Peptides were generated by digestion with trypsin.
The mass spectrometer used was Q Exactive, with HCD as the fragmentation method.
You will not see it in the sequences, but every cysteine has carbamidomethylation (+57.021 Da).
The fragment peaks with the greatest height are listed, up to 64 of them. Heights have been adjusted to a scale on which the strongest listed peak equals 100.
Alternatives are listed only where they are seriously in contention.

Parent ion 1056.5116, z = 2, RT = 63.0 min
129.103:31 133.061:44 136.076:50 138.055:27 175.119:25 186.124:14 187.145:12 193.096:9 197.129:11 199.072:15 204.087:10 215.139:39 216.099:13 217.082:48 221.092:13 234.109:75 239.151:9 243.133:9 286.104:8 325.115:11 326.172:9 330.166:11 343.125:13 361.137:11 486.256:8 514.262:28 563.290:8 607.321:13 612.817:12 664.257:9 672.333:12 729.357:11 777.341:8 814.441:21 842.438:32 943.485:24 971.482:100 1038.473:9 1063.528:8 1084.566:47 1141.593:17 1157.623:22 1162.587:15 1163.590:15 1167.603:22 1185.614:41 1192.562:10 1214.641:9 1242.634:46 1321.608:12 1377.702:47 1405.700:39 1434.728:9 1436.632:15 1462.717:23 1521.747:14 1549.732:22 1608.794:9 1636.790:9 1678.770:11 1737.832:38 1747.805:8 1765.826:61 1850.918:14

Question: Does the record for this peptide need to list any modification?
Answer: Modifications to report: none.

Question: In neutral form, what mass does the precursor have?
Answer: The value is 2111.009 Da, the product of (m/z − 1.00728) and 2.

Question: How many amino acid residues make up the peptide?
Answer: Length: 20 residues.

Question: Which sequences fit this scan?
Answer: {"VREEGTGLELTGYGSSEITN": "firm"}

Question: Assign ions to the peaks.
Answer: y1 (133.061), immonium Y (136.076), int(LT-CO) (187.145), int(GY-CO) (193.096), int(LT-H2O) (197.129), int(LT) (215.139), y2-H2O (216.099), y2-NH3 (217.082), int(GY) (221.092), y2 (234.109), b2-NH3 (239.151), int(LE) (243.133), y3-NH3 (330.166), int(GSSE) (361.137), b4 (514.262), b12-H2O++ (612.817), b6 (672.333), b7 (729.357), a8 (814.441), b8 (842.438), a9 (943.485), b9 (971.482), b10 (1084.566), a11 (1157.623), b11-H2O (1167.603), b11 (1185.614), a12 (1214.641), b12 (1242.634), a13 (1377.702), b13 (1405.700), a14 (1434.728), b14 (1462.717), a16 (1608.794), b16 (1636.790), a17 (1737.832), b17-H2O (1747.805), b17 (1765.826)

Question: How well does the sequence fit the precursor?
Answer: Computed m/z 1056.5082, giving +3.2 ppm error.

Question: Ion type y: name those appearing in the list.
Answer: y1 and y2.

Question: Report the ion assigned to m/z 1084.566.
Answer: It is b10 at m/z 1084.566: the first 10 residues (VREEGTGLEL), charge 1+.

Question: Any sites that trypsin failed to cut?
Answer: 1, after R2.